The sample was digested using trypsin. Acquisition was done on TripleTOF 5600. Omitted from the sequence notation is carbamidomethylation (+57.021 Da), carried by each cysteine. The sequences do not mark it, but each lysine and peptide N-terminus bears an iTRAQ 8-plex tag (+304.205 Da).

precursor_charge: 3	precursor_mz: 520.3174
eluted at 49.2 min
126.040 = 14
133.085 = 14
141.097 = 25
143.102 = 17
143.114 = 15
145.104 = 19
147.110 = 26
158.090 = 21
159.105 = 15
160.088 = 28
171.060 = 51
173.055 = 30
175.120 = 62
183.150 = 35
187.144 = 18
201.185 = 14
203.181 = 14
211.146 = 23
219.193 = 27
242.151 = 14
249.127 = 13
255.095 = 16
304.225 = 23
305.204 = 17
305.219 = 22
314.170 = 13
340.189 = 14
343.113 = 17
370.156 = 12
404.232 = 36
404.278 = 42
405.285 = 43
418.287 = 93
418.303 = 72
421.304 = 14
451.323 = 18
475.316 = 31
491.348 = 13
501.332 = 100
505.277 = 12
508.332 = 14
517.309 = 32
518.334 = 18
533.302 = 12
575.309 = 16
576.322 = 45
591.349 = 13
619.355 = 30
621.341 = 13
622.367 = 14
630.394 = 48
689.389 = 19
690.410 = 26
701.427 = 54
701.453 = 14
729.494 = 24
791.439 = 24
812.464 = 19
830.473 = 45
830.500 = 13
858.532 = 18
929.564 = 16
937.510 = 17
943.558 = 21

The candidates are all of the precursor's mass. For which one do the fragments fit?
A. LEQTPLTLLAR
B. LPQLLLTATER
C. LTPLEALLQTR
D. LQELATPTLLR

Select C (LTPLEALLQTR). Matched b and y ions by option: 2 for A, 2 for B, 11 for C and 2 for D.

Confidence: near certain, 99%
Annotation:
  501.33 b2-H2O
  418.30 b1
  175.12 y1
  701.43 y6
  630.39 y5
  830.47 y7
  404.23 y3
  517.31 y4
  729.49 b4
  158.09 y1-NH3
  943.56 y8
  812.46 y7-H2O
  858.53 b5
  929.56 b6
  340.19 internal PLE
  314.17 internal LEA
  491.35 a2